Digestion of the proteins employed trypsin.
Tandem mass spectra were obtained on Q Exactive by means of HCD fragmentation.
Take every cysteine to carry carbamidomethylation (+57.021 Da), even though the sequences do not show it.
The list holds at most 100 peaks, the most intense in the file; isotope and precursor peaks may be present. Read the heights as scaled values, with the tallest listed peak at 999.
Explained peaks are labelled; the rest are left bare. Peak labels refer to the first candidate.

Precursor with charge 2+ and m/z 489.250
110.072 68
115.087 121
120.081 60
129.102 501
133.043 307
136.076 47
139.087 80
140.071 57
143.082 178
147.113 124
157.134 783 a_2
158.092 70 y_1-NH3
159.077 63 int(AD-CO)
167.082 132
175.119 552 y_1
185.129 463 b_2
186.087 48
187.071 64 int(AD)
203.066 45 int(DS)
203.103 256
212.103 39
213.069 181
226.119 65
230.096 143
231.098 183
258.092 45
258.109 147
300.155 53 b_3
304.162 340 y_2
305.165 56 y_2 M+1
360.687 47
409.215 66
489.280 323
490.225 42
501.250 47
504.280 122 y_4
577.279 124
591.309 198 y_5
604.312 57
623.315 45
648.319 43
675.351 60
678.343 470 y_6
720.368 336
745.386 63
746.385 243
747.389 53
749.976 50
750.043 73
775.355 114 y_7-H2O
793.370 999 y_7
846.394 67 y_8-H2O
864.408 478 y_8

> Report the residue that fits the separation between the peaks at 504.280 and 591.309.
Gap: 87.029 | Match: serine (S) | Residue mass: 87.032

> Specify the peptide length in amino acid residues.
9 residues long.

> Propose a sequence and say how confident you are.
LADSSSIER (confident, 99%)